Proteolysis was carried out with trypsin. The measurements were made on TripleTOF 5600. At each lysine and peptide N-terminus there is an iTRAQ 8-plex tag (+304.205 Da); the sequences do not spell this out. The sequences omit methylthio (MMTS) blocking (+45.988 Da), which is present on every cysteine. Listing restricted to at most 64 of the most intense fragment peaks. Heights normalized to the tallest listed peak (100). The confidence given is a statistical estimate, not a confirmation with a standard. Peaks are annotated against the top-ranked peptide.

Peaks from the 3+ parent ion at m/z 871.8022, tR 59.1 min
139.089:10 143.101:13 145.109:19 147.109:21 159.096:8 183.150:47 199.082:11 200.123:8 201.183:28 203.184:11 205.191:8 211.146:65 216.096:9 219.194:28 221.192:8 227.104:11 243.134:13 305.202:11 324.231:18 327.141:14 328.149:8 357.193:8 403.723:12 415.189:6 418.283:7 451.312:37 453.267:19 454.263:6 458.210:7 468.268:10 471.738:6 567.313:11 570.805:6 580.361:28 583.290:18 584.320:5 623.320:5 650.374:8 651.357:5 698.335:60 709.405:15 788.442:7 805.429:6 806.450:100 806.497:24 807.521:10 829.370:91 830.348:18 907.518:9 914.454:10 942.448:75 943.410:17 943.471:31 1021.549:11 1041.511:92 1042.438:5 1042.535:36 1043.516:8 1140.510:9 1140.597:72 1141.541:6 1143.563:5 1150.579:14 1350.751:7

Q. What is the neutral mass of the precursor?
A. Result 2612.385 Da; calc: (m/z − 1.00728) × 3.

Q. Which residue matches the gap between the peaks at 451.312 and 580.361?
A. The spacing of 129.049 matches glutamate (E), whose residue mass is 129.043.

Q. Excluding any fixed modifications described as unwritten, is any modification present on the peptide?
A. No, none.

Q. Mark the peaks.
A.
ion	m/z
y1 +K	451.312
y2 +E	580.361
y3 +E	709.405
y4 +P	806.450
y5 +T	907.518
y5++	454.263
y6 +N	1021.549
y7 +E	1150.579
b1 +Y	468.268
b3 +DD	698.335
b4 +M	829.370
b5 +L	942.448
b6 +V	1041.511
b7 +V	1140.597
b9 +PI	1350.751
y4-H2O	788.442
a5	914.454
int. PI-CO	183.150
int. PI	211.146
int. NT	216.096
int. PE	227.104
int. IE	243.134
int. PII	324.231
int. TPE	328.149
int. PIIE	453.267
int. PIIEN	567.313

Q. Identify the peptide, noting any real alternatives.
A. YDDMLVVPIIENTPEEK (0.99)

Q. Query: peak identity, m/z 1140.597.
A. m/z 1140.597 is assigned as b7, that is, the first 7 residues (YDDMLVV), charge 1+.

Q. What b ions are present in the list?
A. b1, b3, b4, b5, b6, b7 and b9.